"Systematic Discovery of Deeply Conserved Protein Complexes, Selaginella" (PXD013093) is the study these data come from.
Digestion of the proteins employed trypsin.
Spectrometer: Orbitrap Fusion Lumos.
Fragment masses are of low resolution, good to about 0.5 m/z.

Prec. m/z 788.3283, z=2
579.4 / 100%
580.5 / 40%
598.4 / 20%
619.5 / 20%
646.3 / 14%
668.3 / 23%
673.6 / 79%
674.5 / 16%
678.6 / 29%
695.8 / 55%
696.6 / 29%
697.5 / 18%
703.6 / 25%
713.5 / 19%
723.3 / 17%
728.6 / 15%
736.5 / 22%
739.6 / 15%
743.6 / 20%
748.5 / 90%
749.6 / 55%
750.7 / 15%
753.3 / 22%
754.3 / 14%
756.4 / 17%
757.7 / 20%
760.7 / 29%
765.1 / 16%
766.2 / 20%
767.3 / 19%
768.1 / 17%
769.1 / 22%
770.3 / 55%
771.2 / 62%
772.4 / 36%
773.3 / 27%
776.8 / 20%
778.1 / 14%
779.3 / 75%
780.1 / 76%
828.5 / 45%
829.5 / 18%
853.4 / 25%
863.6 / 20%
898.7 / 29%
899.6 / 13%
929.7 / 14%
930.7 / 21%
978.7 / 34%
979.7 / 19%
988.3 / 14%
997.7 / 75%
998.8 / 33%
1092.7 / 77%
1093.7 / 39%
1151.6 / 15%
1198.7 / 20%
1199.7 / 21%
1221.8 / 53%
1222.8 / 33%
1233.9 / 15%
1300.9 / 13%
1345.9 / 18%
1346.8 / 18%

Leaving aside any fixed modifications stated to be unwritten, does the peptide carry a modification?
Negative.

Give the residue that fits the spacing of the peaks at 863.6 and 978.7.
The residue mass of aspartate (D) is 115.0, which matches the gap of 115.1.

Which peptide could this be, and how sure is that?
{"TEFGYDDPPEYDK": "high, 99%"}

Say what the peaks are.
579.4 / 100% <?>
580.5 / 40% <?>
598.4 / 20% <b5>
619.5 / 20% <?>
646.3 / 14% <?>
668.3 / 23% <?>
673.6 / 79% <y11^2>
674.5 / 16% <?>
678.6 / 29% <?>
695.8 / 55% <?>
696.6 / 29% <?>
697.5 / 18% <?>
703.6 / 25% <?>
713.5 / 19% <b6>
723.3 / 17% <?>
728.6 / 15% <?>
736.5 / 22% <?>
739.6 / 15% <?>
743.6 / 20% <?>
748.5 / 90% <y6>
749.6 / 55% <y6 13C>
750.7 / 15% <?>
753.3 / 22% <?>
754.3 / 14% <?>
756.4 / 17% <?>
757.7 / 20% <?>
760.7 / 29% <?>
765.1 / 16% <?>
766.2 / 20% <?>
767.3 / 19% <?>
768.1 / 17% <?>
769.1 / 22% <?>
770.3 / 55% <?>
771.2 / 62% <?>
772.4 / 36% <?>
773.3 / 27% <?>
776.8 / 20% <?>
778.1 / 14% <?>
779.3 / 75% <parent-18^2>
780.1 / 76% <?>
828.5 / 45% <b7>
829.5 / 18% <b7 13C>
853.4 / 25% <?>
863.6 / 20% <y7>
898.7 / 29% <?>
899.6 / 13% <?>
929.7 / 14% <?>
930.7 / 21% <?>
978.7 / 34% <y8>
979.7 / 19% <y8 13C>
988.3 / 14% <?>
997.7 / 75% <?>
998.8 / 33% <?>
1092.7 / 77% <?>
1093.7 / 39% <?>
1151.6 / 15% <b10>
1198.7 / 20% <y10>
1199.7 / 21% <?>
1221.8 / 53% <?>
1222.8 / 33% <?>
1233.9 / 15% <?>
1300.9 / 13% <?>
1345.9 / 18% <y11>
1346.8 / 18% <y11 13C>

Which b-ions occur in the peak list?
b5, b6, b7 and b10.

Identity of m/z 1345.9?
m/z 1345.9, ion y11, the last 11 residues (FGYDDPPEYDK), charge 1+.

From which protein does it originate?
Phosphatidylinositol-specific phospholipase C X domain-containing protein (SELMODRAFT_447350, D8SYQ2), residues 142 to 154; number of other genes with the same peptide: 1.